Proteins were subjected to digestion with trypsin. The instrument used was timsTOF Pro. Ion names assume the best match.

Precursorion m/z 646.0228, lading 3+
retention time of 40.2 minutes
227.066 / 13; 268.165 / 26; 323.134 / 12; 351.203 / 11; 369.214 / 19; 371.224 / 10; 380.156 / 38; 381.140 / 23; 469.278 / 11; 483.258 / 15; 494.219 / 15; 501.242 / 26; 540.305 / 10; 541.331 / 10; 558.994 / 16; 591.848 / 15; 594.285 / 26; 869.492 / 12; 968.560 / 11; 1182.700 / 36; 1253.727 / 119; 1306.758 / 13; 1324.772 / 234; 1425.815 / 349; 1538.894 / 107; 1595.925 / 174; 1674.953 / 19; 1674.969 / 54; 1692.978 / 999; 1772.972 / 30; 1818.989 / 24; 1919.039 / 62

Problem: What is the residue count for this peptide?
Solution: Number of residues: 18.

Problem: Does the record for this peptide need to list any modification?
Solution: Nope.

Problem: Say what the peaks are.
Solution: 869.492 y7, 968.560 y8 +V, 541.331 y9^2 +L, 1182.700 y10 +T, 591.848 y10^2, 1253.727 y11 +A, 1324.772 y12 +A, 1425.815 y13 +T, 1538.894 y14 +L, 1595.925 y15 +G, 1692.978 y16 +P, 1306.758 y12-H2O, 1674.969 y16-H2O, 227.066 b2-NH3, 323.134 b3-H2O, 380.156 b4-H2O, 381.140 b4-NH3, 494.219 b5-NH3, 594.285 b6-H2O, 268.165 PGL internal, 369.214 PGLT internal

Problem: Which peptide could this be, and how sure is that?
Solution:
1. ENPGLTAATLVELAQRPR, very high

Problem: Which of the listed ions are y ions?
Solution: y7, y8, y9, y10, y11, y12, y13, y14, y15 and y16.

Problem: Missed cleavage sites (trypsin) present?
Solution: None were missed.

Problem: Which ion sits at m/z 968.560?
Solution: That peak, m/z 968.560, is y8: the last 8 residues (VELAQRPR), charge 1+.